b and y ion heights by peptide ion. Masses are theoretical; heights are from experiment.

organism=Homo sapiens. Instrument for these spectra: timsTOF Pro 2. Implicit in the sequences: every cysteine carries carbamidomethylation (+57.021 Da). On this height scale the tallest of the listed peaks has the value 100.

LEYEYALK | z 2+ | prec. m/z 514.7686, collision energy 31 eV
243.13	23	b2
260.20	28	y2
331.23	7	y3
406.20	52	b3
494.30	41	y4
535.24	7	b4
623.34	100	y5
698.30	7	b5
786.40	70	y6
882.42	7	b7
915.45	55	y7

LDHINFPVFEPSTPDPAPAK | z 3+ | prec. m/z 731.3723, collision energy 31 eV
315.20	41	y3
348.19	63	y7(2+)
366.18	20	b3
370.69	32	b6(2+)
386.24	46	y4
398.71	41	y8(2+)
419.22	92	b7(2+)
468.75	45	b8(2+)
479.26	11	b4
483.29	48	y5
490.76	100	y10(2+)
542.28	73	b9(2+)
555.28	11	y11(2+)
593.30	10	b5
598.32	36	y6
606.81	46	b10(2+)
628.81	57	y12(2+)
655.33	50	b11(2+)
695.37	44	y7
726.87	9	y14(2+)
740.37	64	b6
796.42	46	y8
883.45	28	y9
903.94	18	b16(2+)
936.49	77	b8
980.50	43	y10
982.50	9	y18(2+)
1083.56	11	b9
1212.60	31	b10
1256.62	9	y12

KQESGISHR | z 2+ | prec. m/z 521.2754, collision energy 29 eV
399.21	42	y3
512.29	31	y4
569.32	46	y5
643.34	73	b6
656.35	100	y6
785.39	83	y7
913.45	35	y8

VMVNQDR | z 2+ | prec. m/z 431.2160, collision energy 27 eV
231.12	5	b2
290.15	4	y2
330.18	3	b3
418.20	14	y3
532.25	37	y4
631.32	100	y5

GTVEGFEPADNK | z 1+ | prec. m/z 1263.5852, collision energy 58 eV
261.16	7	y2
376.18	27	y3
447.22	22	y4
544.27	100	y5
591.28	28	b6
673.32	20	y6
720.32	25	b7
817.37	19	b8
820.38	7	y7
877.41	20	y8
888.41	16	b9
1003.44	20	b10
1006.45	25	y9

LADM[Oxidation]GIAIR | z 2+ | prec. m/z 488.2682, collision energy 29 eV
288.20	10	y2
300.16	18	b3
359.24	19	y3
447.19	9	b4
472.32	25	y4
504.21	19	b5
529.35	100	y5
617.30	26	b6
676.38	55	y6
791.41	15	y7
862.45	24	y8

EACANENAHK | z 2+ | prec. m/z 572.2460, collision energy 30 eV
284.17	76	y2
355.21	87	y3
361.12	53	b3
432.15	34	b4
469.25	66	y4
598.29	10	y5
712.34	52	y6
783.37	60	y7
943.41	100	y8
997.38	21	b9
1014.44	47	y9

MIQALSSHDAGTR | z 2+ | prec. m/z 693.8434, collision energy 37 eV
245.13	33	b2
333.19	16	y3
373.19	100	b3
404.23	17	y4
444.23	51	b4
519.25	25	y5
557.31	7	b5
656.31	27	y6
743.34	30	y7
830.38	33	y8
943.46	36	y9
983.46	27	b9
1014.50	18	y10
1142.55	16	y11

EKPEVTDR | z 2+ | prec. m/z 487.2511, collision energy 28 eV
258.14	6	b2
391.19	10	y3
490.26	24	y4
583.31	13	b5
619.30	23	y5
716.36	100	y6

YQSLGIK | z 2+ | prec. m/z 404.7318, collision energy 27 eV
260.20	15	y2
292.13	22	b2
317.22	34	y3
379.16	3	b3
430.30	14	y4
517.33	100	y5
549.27	17	b5
645.39	35	y6
662.35	7	b6